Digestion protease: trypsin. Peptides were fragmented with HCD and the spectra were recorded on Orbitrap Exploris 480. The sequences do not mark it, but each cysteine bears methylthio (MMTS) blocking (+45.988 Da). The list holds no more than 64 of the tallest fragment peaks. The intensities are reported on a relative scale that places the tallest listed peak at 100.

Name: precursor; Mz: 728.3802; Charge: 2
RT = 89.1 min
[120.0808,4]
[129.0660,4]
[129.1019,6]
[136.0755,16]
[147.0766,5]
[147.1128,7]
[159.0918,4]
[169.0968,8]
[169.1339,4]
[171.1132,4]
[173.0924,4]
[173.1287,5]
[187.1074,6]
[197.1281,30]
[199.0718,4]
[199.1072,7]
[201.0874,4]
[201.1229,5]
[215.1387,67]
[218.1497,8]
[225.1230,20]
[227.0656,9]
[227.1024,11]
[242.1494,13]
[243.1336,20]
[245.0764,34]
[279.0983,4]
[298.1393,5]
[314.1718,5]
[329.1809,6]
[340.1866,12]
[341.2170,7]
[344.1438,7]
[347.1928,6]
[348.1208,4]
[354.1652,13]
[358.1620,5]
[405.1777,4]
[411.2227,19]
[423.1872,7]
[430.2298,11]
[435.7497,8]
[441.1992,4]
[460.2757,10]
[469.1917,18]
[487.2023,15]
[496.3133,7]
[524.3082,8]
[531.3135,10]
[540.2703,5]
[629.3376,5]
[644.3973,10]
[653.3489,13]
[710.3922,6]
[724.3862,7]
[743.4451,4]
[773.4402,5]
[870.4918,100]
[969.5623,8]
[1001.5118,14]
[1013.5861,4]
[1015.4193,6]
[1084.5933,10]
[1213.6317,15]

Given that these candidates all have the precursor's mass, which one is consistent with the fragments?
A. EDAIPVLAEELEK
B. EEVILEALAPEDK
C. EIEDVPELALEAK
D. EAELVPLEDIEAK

C, i.e. EIEDVPELALEAK. b and y ions with a match: 2 for A, 2 for B, 14 for C and 5 for D.

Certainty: high, 99%
What each peak is: {"y1-H2O": 129.1019, "y1": 147.1128, "internal-VP-CO": 169.1339, "internal-EA-CO": 173.0924, "internal-VP": 197.1281, "internal-PE-CO": 199.1072, "internal-EA": 201.0874, "y2-NH3": 201.1229, "a2": 215.1387, "y2": 218.1497, "b2-H2O": 225.1230, "internal-ED-H2O": 227.0656, "internal-PE": 227.1024, "b2": 243.1336, "internal-ED": 245.0764, "internal-ELA": 314.1718, "y3-H2O": 329.1809, "internal-PEL": 340.1866, "internal-EDV": 344.1438, "y3": 347.1928, "b3-H2O": 354.1652, "internal-IED": 358.1620, "internal-PELA": 411.2227, "y8 2+": 435.7497, "internal-EDVP": 441.1992, "y4": 460.2757, "b4-H2O": 469.1917, "b4": 487.2023, "internal-PELAL": 524.3082, "y5": 531.3135, "y6": 644.3973, "internal-PELALE": 653.3489, "y7": 773.4402, "y8": 870.4918, "y9": 969.5623, "y10": 1084.5933, "y11": 1213.6317}